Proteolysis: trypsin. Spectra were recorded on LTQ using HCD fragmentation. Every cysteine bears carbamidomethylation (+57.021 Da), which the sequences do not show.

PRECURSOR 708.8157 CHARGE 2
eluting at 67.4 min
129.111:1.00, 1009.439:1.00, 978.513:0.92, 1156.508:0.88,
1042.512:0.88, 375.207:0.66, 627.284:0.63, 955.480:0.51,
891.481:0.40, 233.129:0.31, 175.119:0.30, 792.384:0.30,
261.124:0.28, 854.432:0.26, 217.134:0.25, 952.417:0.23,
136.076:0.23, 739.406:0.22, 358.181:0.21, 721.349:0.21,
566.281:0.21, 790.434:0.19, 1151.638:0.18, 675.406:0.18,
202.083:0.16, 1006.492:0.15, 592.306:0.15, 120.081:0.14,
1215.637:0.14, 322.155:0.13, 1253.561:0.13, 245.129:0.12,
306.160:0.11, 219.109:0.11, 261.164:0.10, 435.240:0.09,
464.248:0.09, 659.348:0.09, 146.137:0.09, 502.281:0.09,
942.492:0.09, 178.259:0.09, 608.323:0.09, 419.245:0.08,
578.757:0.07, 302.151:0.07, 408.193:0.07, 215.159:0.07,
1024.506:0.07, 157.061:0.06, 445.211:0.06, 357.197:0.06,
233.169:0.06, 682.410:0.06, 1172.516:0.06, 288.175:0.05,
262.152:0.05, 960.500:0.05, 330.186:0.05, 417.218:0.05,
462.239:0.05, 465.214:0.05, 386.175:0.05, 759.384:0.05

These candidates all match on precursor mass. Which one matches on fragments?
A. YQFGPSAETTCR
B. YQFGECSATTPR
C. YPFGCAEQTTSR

Best fit: C

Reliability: 99%
Assigned peaks:
120.08  immonium F
136.08  immonium Y
175.12  y1
233.13  a2
261.12  b2
262.15  y2
302.15  PFG internal
408.19  b3
464.25  y4
465.21  b4
578.76  y10++
592.31  y5
627.28  y11++
721.35  y6
792.38  y7
952.42  y8
1009.44  y9
1156.51  y10
1253.56  y11